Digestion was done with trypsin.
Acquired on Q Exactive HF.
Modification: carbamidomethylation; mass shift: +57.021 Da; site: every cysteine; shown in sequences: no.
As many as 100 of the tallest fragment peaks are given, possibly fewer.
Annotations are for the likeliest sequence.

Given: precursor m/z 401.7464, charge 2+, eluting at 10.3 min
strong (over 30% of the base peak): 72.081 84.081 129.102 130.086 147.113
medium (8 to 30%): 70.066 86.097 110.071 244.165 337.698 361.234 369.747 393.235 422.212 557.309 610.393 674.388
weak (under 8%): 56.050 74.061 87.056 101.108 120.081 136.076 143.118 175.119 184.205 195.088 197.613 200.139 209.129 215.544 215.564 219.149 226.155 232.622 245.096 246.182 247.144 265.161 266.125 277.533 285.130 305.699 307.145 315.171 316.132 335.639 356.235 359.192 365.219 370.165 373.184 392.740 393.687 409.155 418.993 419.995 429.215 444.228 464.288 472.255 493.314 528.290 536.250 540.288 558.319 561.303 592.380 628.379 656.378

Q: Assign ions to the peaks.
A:
ion	m/z
Imm-K-NH3	84.081
y1-H2O	129.102
y1	147.113
Imm-V	72.081
y1-NH3	130.086
precursor-CH4SO²⁺	369.747
Imm-L/I	86.097
precursor-NH3²⁺	393.235
y6-CH4SO	610.393
y6²⁺	337.698
b5	557.309
y6	674.388
Imm-P	70.066
a1	101.108
b6-CH4SO	592.380
b2	226.155
int(PM[Oxidation]AL)	429.215
int(PM[Oxidation]A)	316.132
y6-CH4SO²⁺	305.699
b6	656.378
b5-CH4SO	493.314
b4	444.228
y2	246.182
b5-NH3	540.288
precursor-H2O²⁺	392.740
a6	628.379
b2-NH3	209.129
b3	373.184

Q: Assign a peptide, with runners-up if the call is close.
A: KPM[Oxidation]ALVK, 99%

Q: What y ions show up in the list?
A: y1, y2 and y6.

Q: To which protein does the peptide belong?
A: 40S ribosomal protein S15 (100113507, A0A7M7LL64), residues 54 to 60.

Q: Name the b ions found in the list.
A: b2, b3, b4, b5 and b6.